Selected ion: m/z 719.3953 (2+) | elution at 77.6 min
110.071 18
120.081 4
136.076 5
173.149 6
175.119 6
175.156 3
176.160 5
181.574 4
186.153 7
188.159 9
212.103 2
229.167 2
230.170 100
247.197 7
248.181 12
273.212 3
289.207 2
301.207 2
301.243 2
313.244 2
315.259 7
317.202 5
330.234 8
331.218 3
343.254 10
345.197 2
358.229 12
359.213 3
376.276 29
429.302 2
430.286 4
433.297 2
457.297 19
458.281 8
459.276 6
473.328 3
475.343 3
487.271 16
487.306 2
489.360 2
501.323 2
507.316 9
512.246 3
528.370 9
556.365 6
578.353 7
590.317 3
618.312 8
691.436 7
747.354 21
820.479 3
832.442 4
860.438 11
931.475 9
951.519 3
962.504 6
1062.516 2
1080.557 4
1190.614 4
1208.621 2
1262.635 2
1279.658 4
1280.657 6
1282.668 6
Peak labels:
  376.276 y1
  507.316 y2
  578.353 y3
  691.436 y4
  820.479 y5
  951.519 y6
  1080.557 y7
  358.229 b1
  487.271 b2
  618.312 b3
  747.354 b4
  860.438 b5
  931.475 b6
  1062.516 b7
  330.234 a1
  459.276 a2
  590.317 a3
  832.442 a5
  230.170 whole tag
Match: (+229.16)-QEMELAMK(+229.16)
Match confidence: 99%
Mods: a TMT 6/10/11-plex tag on the N-terminus and a TMT 6/10/11-plex tag on K8; Precursor error: -0.9 ppm; Bonds covered: 7 of 7; Source protein: Protein RUFY3 (Rufy3, Q9D394); Taxon: Mus musculus; Measured neutral mass: 1436.776 Da; Order not fixed by the main ion series: none

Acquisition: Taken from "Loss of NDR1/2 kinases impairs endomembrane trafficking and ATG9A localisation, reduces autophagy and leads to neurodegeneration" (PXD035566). Organism(s): Mus musculus. Sample details: strain: C57BL/6J background; material: hippocampus; time: postnatal day 20; extract: total proteome (phospho-enrichment flow-through), high-pH reversed-phase fraction; tmt mix: 5 control and 5 Ndr1/2 double knockout hippocampi; fraction: high-pH fraction 4. The digesting enzyme was trypsin. Fragmentation by HCD; spectra measured on Orbitrap Eclipse.